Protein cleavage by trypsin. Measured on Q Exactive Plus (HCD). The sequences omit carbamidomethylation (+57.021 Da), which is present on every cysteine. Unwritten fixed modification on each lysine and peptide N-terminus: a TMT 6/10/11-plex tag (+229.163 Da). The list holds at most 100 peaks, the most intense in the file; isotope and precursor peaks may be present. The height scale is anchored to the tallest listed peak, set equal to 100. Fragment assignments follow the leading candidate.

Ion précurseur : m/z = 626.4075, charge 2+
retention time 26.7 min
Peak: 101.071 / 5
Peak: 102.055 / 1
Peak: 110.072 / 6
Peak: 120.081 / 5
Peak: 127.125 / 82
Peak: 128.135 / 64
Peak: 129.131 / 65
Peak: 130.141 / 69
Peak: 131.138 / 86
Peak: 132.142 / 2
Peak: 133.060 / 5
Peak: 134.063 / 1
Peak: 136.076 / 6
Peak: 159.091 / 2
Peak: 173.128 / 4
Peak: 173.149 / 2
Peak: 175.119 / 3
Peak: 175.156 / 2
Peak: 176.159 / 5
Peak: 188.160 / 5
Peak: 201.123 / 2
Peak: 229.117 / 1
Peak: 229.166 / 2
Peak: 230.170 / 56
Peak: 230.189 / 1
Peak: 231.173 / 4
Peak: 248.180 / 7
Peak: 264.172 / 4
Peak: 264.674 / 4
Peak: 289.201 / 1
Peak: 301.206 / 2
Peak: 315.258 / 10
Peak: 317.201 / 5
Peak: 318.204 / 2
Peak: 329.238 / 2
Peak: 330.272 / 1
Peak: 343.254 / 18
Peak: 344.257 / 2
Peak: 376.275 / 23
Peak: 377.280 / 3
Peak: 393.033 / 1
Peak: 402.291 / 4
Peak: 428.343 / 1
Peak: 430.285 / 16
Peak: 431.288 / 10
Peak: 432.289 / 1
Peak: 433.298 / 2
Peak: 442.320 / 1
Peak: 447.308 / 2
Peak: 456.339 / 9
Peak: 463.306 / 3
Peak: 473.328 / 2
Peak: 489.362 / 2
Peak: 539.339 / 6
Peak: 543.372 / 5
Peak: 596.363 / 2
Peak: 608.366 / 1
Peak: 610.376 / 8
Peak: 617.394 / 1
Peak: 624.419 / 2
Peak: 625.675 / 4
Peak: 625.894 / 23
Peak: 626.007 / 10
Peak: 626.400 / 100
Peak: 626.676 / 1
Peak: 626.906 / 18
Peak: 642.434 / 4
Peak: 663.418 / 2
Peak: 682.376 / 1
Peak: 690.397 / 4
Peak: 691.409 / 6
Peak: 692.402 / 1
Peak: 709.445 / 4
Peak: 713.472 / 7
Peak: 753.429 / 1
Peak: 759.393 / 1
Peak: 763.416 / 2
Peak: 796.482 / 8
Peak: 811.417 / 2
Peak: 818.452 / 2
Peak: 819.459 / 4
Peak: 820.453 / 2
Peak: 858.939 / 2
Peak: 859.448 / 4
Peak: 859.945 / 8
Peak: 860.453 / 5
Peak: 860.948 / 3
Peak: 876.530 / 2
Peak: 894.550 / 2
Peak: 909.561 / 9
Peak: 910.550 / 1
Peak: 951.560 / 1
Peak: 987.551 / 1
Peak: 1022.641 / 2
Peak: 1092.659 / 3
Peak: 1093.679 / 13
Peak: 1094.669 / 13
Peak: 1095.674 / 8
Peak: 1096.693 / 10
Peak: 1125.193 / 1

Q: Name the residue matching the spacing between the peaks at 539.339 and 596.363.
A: The separation is 57.024, consistent with glycine (G) at residue mass 57.021.

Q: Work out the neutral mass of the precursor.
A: The neutral mass is 1250.800 Da, from (m/z − 1.00728) × 2.

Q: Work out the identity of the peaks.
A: 376.275 is y1, 539.339 is y2, 596.363 is y3, 709.445 is y4, 796.482 is y5, 909.561 is y6, 343.254 is b1, 456.339 is b2, 543.372 is b3, 713.472 is b5, 876.530 is b6, 315.258 is a1, 428.343 is a2, 617.394 is p-H2O++, 136.076 is imm(Y), 230.170 is intact tag, 127.125 is reporter ion, 128.135 is reporter ion, 129.131 is reporter ion, 130.141 is reporter ion, 131.138 is reporter ion, 132.142 is reporter ion 13C, 231.173 is intact tag 13C, 344.257 is b1 13C, 377.280 is y1 13C

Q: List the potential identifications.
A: LISIGYK - confident

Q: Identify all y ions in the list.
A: y1, y2, y3, y4, y5 and y6.

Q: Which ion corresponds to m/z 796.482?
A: m/z 796.482: y5, the last 5 residues (SIGYK), charge 1+.

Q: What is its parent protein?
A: ATP binding cassette subfamily C member 13 (pseudo (ABCC13, A0A8V0XVQ9), residues 36 to 42.

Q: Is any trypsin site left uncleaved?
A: Missed sites: 0.